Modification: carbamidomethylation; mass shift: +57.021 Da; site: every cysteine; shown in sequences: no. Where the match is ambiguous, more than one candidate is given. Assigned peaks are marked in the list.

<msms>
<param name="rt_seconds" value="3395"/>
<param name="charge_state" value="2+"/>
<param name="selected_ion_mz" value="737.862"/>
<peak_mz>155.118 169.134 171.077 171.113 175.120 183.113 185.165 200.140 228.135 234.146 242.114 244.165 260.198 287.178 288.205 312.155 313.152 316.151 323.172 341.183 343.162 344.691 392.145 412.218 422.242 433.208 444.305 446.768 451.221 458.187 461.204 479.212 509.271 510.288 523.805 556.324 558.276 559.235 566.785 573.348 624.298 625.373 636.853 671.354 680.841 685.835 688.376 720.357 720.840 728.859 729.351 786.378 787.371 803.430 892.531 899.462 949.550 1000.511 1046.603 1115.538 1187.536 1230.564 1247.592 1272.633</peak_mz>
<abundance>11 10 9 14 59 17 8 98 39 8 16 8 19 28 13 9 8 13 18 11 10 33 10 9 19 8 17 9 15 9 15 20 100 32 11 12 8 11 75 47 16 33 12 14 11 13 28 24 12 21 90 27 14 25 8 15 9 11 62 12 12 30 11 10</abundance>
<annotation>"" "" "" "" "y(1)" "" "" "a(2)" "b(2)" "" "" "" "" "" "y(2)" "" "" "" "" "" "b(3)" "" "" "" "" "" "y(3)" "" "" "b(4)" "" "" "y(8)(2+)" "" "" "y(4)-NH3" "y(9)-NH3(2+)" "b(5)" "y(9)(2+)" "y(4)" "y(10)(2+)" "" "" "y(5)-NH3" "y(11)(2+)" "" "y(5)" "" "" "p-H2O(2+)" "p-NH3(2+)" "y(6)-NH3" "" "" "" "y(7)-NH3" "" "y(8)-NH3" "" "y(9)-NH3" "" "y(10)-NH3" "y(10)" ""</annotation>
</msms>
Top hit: NLDDTIDDERLR
How sure: confident, 99%
PTMs: none
Formula: C59H99N19O25
Calculated mass: 1473.7059 Da
Intensity explained: 56%
Backbone bonds with an ion: 10 of 11
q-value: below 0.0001

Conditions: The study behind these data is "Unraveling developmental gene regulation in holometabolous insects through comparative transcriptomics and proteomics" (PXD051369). In terms of species, the sample is from Bombyx mori. Experimental condition: material: whole animal; time: pupa, day 3 post-pupation; stage: pupa. For digestion, trypsin was used. Mass spectrometer Orbitrap Exploris 480, fragmentation HCD.